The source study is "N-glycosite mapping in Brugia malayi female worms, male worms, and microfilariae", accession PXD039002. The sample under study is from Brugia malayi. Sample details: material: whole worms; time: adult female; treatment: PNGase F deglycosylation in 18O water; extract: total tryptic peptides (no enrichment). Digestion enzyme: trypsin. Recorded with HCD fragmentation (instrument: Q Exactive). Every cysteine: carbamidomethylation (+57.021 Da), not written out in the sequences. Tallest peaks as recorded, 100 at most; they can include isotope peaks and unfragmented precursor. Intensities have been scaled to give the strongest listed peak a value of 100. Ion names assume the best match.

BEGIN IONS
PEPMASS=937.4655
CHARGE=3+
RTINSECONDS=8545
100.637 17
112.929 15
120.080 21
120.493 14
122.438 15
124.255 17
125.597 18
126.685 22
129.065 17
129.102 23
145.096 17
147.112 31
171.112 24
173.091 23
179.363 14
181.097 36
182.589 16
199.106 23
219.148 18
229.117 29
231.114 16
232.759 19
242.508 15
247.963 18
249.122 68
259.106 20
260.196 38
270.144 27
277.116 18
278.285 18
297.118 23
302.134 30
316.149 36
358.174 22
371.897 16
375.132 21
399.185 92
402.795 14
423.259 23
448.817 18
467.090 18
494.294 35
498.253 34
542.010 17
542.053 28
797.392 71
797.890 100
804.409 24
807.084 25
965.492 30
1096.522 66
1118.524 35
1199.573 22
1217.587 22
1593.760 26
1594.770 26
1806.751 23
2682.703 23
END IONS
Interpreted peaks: y14^2+i at 797.89, int(PTAE) at 399.19, y14^2 at 797.39, a2 at 249.12, y9 at 1096.52, y2 at 260.20, int(SDL) at 316.15, y4 at 494.29, b10 at 1118.52, int(PTAEV) at 498.25, y1 at 147.11, y8 at 965.49, int(VSD) at 302.13, int(PTA) at 270.14, y14+i at 1594.77, y14 at 1593.76, b7 at 804.41, y3 at 423.26, y1-18 at 129.10, b3-18 at 358.17, b11 at 1217.59, b11-18 at 1199.57, immonium F at 120.08, int(MEN) at 375.13, b2-18 at 259.11, b2 at 277.12
Best match: EFVSDLIEQGVPTAEVMENVEAYLK (prob. 0.90)
Modified residues: none | Precursor mass error: +0.5 ppm | Cleavages seen: 10 of 24 | From protein: Prefoldin subunit 3 (bma-pfd-3, A0A0H5S8J6) | Location: 6-30 | Organism: Brugia malayi | Order not fixed by the main ion series: E1-F2, V3-I7, E8-G10, P12-V16, E18-E21